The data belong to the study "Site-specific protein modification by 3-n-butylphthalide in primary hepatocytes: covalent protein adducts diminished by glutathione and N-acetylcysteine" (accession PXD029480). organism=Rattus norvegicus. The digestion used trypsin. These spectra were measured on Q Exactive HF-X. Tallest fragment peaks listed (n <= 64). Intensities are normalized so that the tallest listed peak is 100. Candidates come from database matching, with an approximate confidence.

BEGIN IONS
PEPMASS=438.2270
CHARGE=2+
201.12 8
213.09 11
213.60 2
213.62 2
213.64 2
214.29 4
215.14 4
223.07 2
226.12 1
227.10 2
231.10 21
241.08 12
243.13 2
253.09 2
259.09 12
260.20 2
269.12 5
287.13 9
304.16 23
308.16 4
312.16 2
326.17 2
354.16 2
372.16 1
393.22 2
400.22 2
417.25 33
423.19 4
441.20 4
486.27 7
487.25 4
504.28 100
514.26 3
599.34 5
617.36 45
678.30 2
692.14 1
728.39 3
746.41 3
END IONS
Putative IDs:
#1 EELSLER, probability 0.99
Molecular formula: C36H62N10O15 | Explained intensity: 80% | Backbone bonds with an ion: 5 of 6 | Protein: Carbamoyl-phosphate synthase [ammonia], mitochondrial (Cps1, P07756) | Measured neutral mass: 874.439 Da | Specificity: one end was not made by the enzyme
Peak identities: 231.10 -> a2, 241.08 -> b2-H2O, 259.09 -> b2, 287.13 -> y2-NH3, 304.16 -> y2, 354.16 -> b3-H2O, 400.22 -> y3-NH3, 417.25 -> y3, 441.20 -> b4-H2O, 486.27 -> y4-H2O, 487.25 -> y4-NH3, 504.28 -> y4, 599.34 -> y5-H2O, 617.36 -> y5, 728.39 -> y6-H2O, 746.41 -> y6